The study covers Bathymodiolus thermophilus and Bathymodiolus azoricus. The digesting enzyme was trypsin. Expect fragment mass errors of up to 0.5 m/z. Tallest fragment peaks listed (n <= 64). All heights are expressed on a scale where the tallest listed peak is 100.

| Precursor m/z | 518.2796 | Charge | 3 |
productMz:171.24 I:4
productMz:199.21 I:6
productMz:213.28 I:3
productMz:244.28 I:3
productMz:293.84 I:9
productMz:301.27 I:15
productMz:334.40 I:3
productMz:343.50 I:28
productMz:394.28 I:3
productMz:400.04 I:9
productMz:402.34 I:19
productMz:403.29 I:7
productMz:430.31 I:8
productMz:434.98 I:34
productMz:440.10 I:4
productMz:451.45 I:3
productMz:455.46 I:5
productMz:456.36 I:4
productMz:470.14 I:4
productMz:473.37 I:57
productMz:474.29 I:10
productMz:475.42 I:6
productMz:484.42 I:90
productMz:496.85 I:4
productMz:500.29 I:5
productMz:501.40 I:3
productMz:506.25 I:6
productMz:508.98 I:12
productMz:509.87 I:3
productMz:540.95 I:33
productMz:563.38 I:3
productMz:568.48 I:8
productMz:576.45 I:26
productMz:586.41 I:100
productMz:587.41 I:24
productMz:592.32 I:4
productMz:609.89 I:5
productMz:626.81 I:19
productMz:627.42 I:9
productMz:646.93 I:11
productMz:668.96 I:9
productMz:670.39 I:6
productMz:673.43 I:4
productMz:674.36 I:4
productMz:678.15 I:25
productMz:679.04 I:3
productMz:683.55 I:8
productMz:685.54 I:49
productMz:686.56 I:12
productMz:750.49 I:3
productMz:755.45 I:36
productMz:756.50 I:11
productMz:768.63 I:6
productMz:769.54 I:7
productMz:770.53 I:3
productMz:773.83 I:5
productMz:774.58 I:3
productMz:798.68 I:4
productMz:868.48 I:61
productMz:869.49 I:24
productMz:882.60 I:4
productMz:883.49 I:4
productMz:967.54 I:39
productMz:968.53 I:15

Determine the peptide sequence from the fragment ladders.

Precursor neutral mass is 1551.817 Da (m/z 518.2796, charge state 3+).

y series, read from the C-terminus, starting from water plus a proton (19.018):
y2 244.28: +225.26 = possibly K/Q + P
y3 301.27: +56.99 = G
y4 402.34: +101.07 = T
y5 473.37: +71.03 = A
y6 586.41: +113.04 = L/I
y7 685.54: +99.13 = V
y8 798.68: +113.14 = L/I
Going from the last y ion to the whole peptide (MH+): 754.14 = a gap, left open

Beginning at a proton (1.007), read the b ions from the N-terminus:
b2 199.21: +198.20 = possibly P + T, or V + V
b? 592.32: +393.11 = a gap, left open
b? 755.45: +163.13 = Y
b? 868.48: +113.03 = L/I
b? 967.54: +99.06 = V

Reading, N- to C-terminus: (198.20 Da)(393.11 Da)YLVLATG(225.26 Da) (unresolved stretches are given as masses). L = Leu or Ile.

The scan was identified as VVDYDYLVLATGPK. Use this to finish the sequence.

198.20: VV, 198.137 by calculation
393.11: DYD, 393.117 by calculation
225.26: PK, 225.148 by calculation
Whole peptide: calculated 1551.818 Da, measured 1551.817.

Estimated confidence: almost certain, 99%
Matched peaks: y(6) = 586.41, b(8)^2 = 484.42, b(7) = 868.48, y(5) = 473.37, y(7) = 685.54, b(8) = 967.54, b(6) = 755.45, b(7)^2 = 434.98, b(9)^2 = 540.95, y(7)^2 = 343.50, b(10)^2 = 576.45, y(12)^2 = 678.15, y(6) isotope = 587.41, b(7) isotope = 869.49, y(4) = 402.34, b(11)^2 = 626.81, b(8) isotope = 968.53, y(3) = 301.27, y(7) isotope = 686.56, b(6) isotope = 756.50, y(5) isotope = 474.29, y(8)^2 = 400.04, y(6)^2 = 293.84, y(12)-H2O^2 = 668.96, y(6)-H2O = 568.48, y(4) isotope = 403.29, b(2) = 199.21, b(5) = 592.32, a(2) = 171.24, y(8) = 798.68, y(2) = 244.28